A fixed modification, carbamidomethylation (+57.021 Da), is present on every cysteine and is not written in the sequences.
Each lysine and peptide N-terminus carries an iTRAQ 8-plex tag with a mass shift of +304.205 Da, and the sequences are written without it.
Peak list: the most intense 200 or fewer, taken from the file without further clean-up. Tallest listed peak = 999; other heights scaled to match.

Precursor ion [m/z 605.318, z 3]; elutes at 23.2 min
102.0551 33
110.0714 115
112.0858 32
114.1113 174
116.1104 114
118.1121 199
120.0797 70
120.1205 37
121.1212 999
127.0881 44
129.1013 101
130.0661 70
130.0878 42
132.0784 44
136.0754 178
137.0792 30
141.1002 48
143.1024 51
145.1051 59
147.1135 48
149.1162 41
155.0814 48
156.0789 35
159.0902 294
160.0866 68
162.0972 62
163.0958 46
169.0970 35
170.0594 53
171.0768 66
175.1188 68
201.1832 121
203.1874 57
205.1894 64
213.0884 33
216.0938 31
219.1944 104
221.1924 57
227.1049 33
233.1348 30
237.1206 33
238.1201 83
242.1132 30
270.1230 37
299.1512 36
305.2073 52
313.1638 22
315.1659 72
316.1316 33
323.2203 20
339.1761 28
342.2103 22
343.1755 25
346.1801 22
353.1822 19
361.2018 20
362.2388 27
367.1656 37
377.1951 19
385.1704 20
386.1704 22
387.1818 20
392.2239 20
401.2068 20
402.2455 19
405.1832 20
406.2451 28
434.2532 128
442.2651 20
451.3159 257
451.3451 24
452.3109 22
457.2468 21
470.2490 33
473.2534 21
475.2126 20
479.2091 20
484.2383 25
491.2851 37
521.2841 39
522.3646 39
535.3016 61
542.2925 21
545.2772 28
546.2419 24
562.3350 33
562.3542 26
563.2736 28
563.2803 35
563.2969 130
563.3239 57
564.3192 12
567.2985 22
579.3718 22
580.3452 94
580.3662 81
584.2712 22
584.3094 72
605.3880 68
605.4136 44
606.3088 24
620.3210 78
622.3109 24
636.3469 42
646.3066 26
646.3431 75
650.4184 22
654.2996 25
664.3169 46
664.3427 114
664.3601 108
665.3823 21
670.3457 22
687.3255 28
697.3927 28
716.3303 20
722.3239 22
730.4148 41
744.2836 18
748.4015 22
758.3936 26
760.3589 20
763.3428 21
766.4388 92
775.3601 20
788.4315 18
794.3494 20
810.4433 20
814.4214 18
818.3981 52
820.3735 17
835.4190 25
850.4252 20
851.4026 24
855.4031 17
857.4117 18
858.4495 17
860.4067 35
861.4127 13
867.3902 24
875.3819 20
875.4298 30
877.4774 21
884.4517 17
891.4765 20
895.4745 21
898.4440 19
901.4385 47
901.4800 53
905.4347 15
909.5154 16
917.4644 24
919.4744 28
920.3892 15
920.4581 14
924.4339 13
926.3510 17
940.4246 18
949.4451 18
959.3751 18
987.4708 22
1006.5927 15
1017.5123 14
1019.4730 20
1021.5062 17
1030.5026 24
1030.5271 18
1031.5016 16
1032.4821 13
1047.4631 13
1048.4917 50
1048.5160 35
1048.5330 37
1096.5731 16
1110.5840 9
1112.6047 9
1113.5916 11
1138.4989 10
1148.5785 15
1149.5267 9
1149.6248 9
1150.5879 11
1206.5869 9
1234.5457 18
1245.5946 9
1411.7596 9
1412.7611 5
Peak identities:
- imm E, 102.0551
- reporter ion, 114.1113
- reporter ion, 116.1104
- reporter ion, 118.1121
- reporter ion, 120.1205
- reporter ion, 121.1212
- imm W, 159.0902
- internal-ETPG, 385.1704
- b1, 434.2532
- y1, 451.3159
- a2, 535.3016
- b2-H2O, 545.2772
- y2-H2O, 562.3542
- b2, 563.2969
- y2-NH3, 563.3239
- y7-NH3 2+, 567.2985
- y2, 580.3662
- a3, 636.3469
- b3-H2O, 646.3431
- b3, 664.3427
- y3, 766.4388
- y4-H2O, 877.4774
- a6, 891.4765
- y4, 895.4745
- b6-H2O, 901.4385
- b6, 919.4744
- b7-H2O, 1030.5026
- b7-H2O isotope, 1031.5016
- b7, 1048.5160
- y7, 1150.5879
Best candidate: EETPGTEWEK
Certainty: very high, 99%
Modified residues: only the fixed ones
Chemical formula: C66[13C]14H124N18[15N]2O27
Calculated mass: 1812.9355 Da
Explained intensity: 38%
Bonds covered: 7 of 9
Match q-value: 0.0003
Protein match: Clathrin light chain (CLTB, A0ABI7ZNC8)
Neutral mass: 1812.932 Da
Order not fixed by the main ion series: P4-T6

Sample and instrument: Biological source: Felis catus. Conditions of this sample: time: 7 days post-infection. The proteins underwent trypsin digestion. Acquisition instrument: TripleTOF 5600.